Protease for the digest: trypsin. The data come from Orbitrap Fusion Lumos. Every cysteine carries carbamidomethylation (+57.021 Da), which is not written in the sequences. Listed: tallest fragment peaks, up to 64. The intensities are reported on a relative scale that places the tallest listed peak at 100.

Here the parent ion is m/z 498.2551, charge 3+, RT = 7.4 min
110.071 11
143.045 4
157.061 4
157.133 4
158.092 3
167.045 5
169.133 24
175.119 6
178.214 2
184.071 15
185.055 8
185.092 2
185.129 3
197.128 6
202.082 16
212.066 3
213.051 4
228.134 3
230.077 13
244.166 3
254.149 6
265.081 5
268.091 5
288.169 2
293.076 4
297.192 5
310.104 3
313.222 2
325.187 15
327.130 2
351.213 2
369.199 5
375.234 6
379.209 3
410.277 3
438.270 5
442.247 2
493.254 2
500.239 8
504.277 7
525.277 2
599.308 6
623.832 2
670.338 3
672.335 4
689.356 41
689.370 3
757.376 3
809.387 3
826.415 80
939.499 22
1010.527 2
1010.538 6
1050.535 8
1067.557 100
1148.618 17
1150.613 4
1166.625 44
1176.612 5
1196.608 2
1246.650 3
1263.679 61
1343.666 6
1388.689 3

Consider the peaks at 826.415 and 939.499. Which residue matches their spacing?
The distance between the peaks is 113.084, which fits the residue mass of leucine or isoleucine (L/I), 113.084.

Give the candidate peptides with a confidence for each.
NDPVGAIHNAESLR 99%

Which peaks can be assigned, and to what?
110.071 = H immonium, 157.133 = int AI-CO, 158.092 = y1-NH3+, 169.133 = int PV-CO, 175.119 = y1+, 185.129 = int AI, 197.128 = int PV, 202.082 = a2+, 212.066 = b2-H2O+, 213.051 = b2-NH3+, 228.134 = int VGA, 230.077 = b2+, 254.149 = int PVG, 310.104 = b3-NH3+, 325.187 = int PVGA, 327.130 = b3+, 375.234 = y3+, 379.209 = int GAIH, 438.270 = int PVGAI, 504.277 = y4+, 525.277 = y10-H2O++, 623.832 = y12-NH3++, 672.335 = y6-NH3+, 689.356 = y6+, 809.387 = y7-NH3+, 826.415 = y7+, 939.499 = y8+, 1010.538 = y9+, 1050.535 = y10-NH3+, 1067.557 = y10+, 1148.618 = y11-H2O+, 1166.625 = y11+, 1246.650 = y12-NH3+, 1263.679 = y12+

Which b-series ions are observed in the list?
b2 and b3.